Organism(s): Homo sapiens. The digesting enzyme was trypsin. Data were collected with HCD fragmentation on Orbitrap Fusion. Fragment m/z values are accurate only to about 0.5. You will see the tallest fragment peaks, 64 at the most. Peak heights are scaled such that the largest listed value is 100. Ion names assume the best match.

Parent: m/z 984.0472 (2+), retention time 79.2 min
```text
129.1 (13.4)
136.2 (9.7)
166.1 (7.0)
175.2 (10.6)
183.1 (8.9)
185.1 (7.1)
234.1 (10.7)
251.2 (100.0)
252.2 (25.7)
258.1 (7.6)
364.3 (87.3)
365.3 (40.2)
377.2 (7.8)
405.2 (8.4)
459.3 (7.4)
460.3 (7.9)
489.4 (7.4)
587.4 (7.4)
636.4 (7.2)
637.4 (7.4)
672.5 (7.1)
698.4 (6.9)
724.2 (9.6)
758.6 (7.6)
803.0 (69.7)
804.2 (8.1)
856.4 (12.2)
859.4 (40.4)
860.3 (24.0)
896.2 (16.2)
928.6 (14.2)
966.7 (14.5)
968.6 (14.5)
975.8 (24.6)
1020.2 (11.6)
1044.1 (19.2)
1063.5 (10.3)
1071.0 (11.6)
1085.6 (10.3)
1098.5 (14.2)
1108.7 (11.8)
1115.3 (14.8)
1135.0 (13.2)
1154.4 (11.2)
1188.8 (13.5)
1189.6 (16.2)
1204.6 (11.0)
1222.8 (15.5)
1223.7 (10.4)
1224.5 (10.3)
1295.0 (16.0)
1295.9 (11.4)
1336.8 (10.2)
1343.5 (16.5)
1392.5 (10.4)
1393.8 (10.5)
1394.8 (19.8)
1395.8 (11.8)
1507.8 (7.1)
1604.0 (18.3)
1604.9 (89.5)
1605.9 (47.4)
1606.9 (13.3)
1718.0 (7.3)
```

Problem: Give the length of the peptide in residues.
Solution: 17 amino acid residues.

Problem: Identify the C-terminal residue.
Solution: R, arginine.

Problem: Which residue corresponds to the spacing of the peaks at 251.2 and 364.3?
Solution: The spacing comes out at 113.1. That corresponds to leucine or isoleucine (L/I), residue mass 113.1.

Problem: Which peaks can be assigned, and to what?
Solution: 175.2 -> y(1) | 489.4 -> y(3) | 636.4 -> y(4) | 1063.5 -> y(8) | 1336.8 -> y(11) | 1393.8 -> y(12) | 1604.0 -> y(14) | 859.4 -> y(15)^2 | 251.2 -> b(2) | 364.3 -> b(3) | 1204.6 -> y(10)-NH3

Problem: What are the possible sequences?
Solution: LHLPIGDSASNLLFKWR
How sure: high, 99%
Close rivals: -

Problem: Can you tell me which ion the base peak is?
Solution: m/z 251.2 is assigned as b(2), that is, the first 2 residues (LH), charge 1+.

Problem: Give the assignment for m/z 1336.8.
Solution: m/z 1336.8: y(11), the last 11 residues (DSASNLLFKWR), charge 1+.